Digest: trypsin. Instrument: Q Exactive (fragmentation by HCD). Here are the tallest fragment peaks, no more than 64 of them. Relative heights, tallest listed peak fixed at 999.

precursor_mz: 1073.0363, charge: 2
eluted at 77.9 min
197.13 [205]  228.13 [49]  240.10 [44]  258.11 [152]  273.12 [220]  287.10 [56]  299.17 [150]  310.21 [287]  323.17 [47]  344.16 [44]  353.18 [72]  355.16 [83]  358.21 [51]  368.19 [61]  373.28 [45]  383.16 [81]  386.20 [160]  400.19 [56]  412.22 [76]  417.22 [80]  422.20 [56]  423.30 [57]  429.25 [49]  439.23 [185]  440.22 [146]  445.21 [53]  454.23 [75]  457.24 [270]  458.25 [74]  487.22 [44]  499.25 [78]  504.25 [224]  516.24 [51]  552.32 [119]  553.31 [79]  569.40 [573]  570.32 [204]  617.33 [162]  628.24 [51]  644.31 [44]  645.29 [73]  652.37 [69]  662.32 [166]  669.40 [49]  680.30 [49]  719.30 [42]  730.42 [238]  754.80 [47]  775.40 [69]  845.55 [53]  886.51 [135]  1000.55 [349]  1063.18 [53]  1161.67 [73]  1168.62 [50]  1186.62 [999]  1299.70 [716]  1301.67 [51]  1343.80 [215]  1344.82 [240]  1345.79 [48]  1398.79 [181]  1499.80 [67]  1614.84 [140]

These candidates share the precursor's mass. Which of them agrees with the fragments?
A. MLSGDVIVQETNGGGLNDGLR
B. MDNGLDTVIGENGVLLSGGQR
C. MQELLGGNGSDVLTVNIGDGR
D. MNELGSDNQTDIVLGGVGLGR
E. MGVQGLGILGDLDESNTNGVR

Candidate B. Matches among the b and y ions: 0 for A, 11 for B, 0 for C, 1 for D and 0 for E.

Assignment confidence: very strong
Peak labels: 287.10 = int DNG, 400.19 = y4-NH3+, 417.22 = y4+, 487.22 = y5-NH3+, 504.25 = y5+, 617.33 = y6+, 628.24 = b6-H2O+, 730.42 = y7+, 886.51 = y9+, 1000.55 = y10+, 1168.62 = y12-H2O+, 1186.62 = y12+, 1299.70 = y13+, 1398.79 = y14+, 1499.80 = y15+, 1614.84 = y16+